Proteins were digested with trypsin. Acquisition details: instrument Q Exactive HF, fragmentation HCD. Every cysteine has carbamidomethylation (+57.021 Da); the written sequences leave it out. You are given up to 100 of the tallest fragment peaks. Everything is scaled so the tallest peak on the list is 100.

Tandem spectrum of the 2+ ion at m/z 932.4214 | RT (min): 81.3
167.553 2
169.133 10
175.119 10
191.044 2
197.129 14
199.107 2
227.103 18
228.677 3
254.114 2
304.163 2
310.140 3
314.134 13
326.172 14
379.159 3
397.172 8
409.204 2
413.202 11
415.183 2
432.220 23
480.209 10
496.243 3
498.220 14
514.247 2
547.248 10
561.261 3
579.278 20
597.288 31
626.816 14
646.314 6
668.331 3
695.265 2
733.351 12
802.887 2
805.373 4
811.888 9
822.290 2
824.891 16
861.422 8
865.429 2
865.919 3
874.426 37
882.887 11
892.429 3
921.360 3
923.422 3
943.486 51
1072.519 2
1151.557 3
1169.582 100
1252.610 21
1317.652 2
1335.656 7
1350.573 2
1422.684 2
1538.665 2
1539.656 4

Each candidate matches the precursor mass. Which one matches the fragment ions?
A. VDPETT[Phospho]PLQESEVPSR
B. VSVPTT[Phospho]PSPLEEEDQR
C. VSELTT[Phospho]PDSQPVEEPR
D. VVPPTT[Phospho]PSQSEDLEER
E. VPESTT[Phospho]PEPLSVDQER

VPESTT[Phospho]PEPLSVDQER, listed as E. Matched ions (b and y): 2 for A, 3 for B, 2 for C, 3 for D and 17 for E.

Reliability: 0.99
Identified fragments:
175.12,y1 +R
304.16,y2 +E
432.22,y3 +Q
547.25,y4 +D
646.31,y5 +V
733.35,y6 +S
943.49,y8 +PL
1072.52,y9 +E
1169.58,y10 +P
1538.67,y13 +STT[Phospho]
882.89,y15²⁺ +PE
197.13,b2 +VP
326.17,b3 +E
413.20,b4 +S
514.25,b5 +T
695.27,b6 +T[Phospho]
921.36,b8 +PE
1151.56,y10-H2O
1252.61,y11-H3PO4
626.82,y11-H3PO4²⁺
496.24,b5-H2O
597.29,b6-H3PO4
169.13,a2
923.42,p-H2O²⁺
199.11,int PE-CO
227.10,int PE
314.13,int PES
415.18,int PEST
1539.66,y13+i